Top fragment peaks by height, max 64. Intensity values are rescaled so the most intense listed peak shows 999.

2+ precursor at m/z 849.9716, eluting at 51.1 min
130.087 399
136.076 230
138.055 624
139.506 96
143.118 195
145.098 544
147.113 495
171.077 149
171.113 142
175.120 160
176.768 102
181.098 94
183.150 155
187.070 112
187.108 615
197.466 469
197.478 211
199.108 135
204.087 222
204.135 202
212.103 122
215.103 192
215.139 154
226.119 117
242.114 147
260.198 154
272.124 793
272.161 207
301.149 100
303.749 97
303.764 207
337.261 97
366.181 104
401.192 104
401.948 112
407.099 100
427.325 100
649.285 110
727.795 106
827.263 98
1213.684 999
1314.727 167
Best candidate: DVGITPTIIRDEELK
Reliability: probable
Other candidates: none
Elemental formula: C74H127N19O26
Calculated mass: 1697.9200 Da
Intensity explained: 41%
Neutral mass: 1697.929 Da
Stretches of unproven order: D1-V2, P6-E13
Assignments: 147.113 -> y_1, 260.198 -> y_2, 1213.684 -> y_10, 1314.727 -> y_11, 215.103 -> b_2, 272.124 -> b_3, 130.087 -> y_1-NH3, 187.108 -> a_2, 272.161 -> int(GIT)

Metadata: Organism: Equus caballus. Sample conditions: material: dental pulp of cheek tooth; extract: guanidine hydrochloride extract. enzyme=trypsin. Acquired on Q Exactive HF.